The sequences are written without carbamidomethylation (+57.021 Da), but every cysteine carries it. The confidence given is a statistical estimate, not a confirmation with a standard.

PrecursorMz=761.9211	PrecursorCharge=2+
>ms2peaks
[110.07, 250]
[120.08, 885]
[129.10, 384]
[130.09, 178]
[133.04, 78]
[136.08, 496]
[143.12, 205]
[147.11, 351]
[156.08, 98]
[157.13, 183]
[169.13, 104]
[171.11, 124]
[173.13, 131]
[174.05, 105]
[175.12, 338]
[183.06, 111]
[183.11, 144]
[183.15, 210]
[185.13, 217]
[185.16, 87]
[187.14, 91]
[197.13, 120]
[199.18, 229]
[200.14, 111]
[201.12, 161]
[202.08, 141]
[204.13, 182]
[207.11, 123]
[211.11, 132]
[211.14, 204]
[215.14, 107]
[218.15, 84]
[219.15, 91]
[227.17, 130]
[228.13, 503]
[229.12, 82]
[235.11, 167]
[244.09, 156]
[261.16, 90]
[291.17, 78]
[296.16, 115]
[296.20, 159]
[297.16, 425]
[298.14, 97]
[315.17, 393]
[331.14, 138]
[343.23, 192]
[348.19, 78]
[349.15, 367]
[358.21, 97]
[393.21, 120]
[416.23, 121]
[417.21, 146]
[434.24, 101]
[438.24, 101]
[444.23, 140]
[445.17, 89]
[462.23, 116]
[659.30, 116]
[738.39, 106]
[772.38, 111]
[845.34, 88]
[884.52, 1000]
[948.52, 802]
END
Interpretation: INSFIPLFM[Oxidation]TPVK (prob. 99%)
PTMs: oxidation on M9
Formula: C73H115N15O18S
Calculated monoisotopic mass: 1521.8265 Da
Mass error: +0.7 ppm
Bonds covered: 7 of 12
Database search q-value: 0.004
Measured neutral mass: 1521.828 Da
Stretches of unproven order: I1-N2, P6-L7, F8-T10, P11-V12
Assignments:
y1: 147.11
y3: 343.23
y6: 738.39
y8: 948.52
b2: 228.13
b3: 315.17
b4: 462.23
y1-H2O: 129.10
y1-NH3: 130.09
y8-CH4SO: 884.52
b2-NH3: 211.11
b3-H2O: 297.16
b3-NH3: 298.14
b4-H2O: 444.23
a2: 200.14
a4: 434.24
int(NSF-H2O): 331.14
int(SFI): 348.19
int(NSF): 349.15
int(FIP): 358.21
Imm-F: 120.08

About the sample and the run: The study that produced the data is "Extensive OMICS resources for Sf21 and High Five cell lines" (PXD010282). Species listed for the study: Spodoptera frugiperda and Trichoplusia ni. Recorded for this sample: strain: Sf21; material: cells; extract: tryptic peptides, high pH reversed-phase prefractionated; method: MaxQuant Andromeda peak list, HCD FTMS. Digest: trypsin. Peaks come from MaxQuant's processed lists, in which most multiply charged fragments are given as 1+.